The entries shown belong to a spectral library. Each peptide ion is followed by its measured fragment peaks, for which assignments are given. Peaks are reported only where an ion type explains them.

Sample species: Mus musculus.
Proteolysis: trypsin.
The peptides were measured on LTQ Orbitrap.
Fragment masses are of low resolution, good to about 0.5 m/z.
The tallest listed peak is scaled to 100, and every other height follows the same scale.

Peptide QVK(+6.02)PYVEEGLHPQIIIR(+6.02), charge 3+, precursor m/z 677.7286
344.3 | 6.9 (b3-18)
527.0 | 30.3 (y9^2)
591.6 | 22.6 (y10^2)
602.2 | 17.3 (y15^3)
705.4 | 7.1 (y12^2)
728.5 | 9.7 (y6-17)
745.6 | 65.6 (y6)
746.6 | 17.6 (y6 13C)
756.6 | 4.4 (b13^2)
835.5 | 100.0 (y14^2)
882.5 | 9.8 (y7)
883.6 | 3.7 (y7 13C)
902.5 | 36.1 (y15^2)
961.6 | 5.2 (b8-18)
1131.7 | 5.0 (b10-18)
P(correct): 0.99

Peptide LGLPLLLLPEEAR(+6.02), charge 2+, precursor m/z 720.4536
252.3 | 5.3 (y2)
284.4 | 2.3 (b3)
466.5 | 3.4 (a5)
494.4 | 5.7 (b5)
510.2 | 5.6 (y4)
579.1 | 49.0 (y10^2)
607.5 | 100.0 (b6 or y5)
692.6 | 14.1 (a7)
702.4 | 31.6 (b7-18 or y6-18)
711.3 | 8.6 (precursor-18^2)
833.5 | 67.2 (y7)
834.7 | 9.0 (y7 13C)
946.7 | 11.1 (y8)
947.8 | 1.9 (y8 13C)
1156.7 | 9.9 (y10)
P(correct): 0.98

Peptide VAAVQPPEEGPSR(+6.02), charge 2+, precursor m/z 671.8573
242.1 | 2.9 (b3)
313.3 | 2.9 (a4)
341.3 | 5.1 (b4)
422.4 | 2.8 (y4)
437.7 | 3.2 (y8^2)
441.3 | 2.3 (a5)
451.3 | 1.2 (b5-18)
452.3 | 3.3 (b5-17)
469.3 | 16.3 (b5)
501.9 | 2.5 (y9^2)
551.4 | 2.7 (y5)
566.4 | 1.7 (b6)
586.9 | 2.4 (y11^2)
662.3 | 3.4 (y6-18)
777.4 | 2.9 (y7)
874.5 | 100.0 (y8)
921.5 | 1.6 (b9)
984.5 | 1.4 (y9-18)
985.5 | 5.1 (y9-17)
1002.6 | 14.8 (y9)
P(correct): 0.99